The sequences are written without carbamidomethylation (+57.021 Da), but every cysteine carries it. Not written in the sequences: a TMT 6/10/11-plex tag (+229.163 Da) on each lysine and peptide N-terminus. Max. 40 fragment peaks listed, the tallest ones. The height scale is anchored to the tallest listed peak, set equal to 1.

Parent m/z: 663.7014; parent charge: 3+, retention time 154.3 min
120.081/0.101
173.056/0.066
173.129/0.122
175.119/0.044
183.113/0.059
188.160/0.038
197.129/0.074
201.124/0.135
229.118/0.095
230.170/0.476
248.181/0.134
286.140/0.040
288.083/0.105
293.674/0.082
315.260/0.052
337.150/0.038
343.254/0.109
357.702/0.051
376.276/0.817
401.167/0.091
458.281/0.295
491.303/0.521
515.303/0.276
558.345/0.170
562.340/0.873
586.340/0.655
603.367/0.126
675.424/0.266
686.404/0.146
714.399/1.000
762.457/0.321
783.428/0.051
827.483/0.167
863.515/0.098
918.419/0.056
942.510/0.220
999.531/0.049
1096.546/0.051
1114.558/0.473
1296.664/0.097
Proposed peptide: LDGAQLDGDLSLADK
Posterior probability: 99%
Formula: C80[13C]8H147N19[15N]2O30
Calculated monoisotopic mass: 1988.0832 Da
Explained intensity: 90%
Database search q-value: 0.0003
From protein: Protein AHNAK2 (AHNAK2, Q8IVF2)
Protein positions: 1305-1319
Organism: Homo sapiens
Order taken from the database: none
Explained peaks: 376.276 y(1) | 491.303 y(2) | 562.340 y(3) | 675.424 y(4) | 762.457 y(5) | 343.254 b(1) | 458.281 b(2) | 515.303 b(3) | 586.340 b(4) | 714.399 b(5) | 827.483 b(6) | 942.510 b(7) | 999.531 b(8) | 1114.558 b(9) | 1096.546 b(9)-H2O | 1296.664 b(11)-H2O | 315.260 a(1) | 558.345 a(4) | 686.404 a(5) | 173.056 internal DG | 173.129 internal LS-CO | 183.113 internal LS-H2O | 201.124 internal LS | 229.118 internal LD | 286.140 internal LDG | 288.083 internal DGD | 401.167 internal LDGD | 230.170 cleaved tag

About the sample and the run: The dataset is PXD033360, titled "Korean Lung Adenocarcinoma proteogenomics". The sample is from Homo sapiens. Sample conditions: material: lung tissue; clinical group: never-smoker lung adenocarcinoma without EGFR or ALK alteration; extract: tryptic peptides, high-pH reversed-phase fraction, global proteome; fraction: 6. Proteolysis: trypsin. MS2 spectra: HCD, acquired on Q Exactive.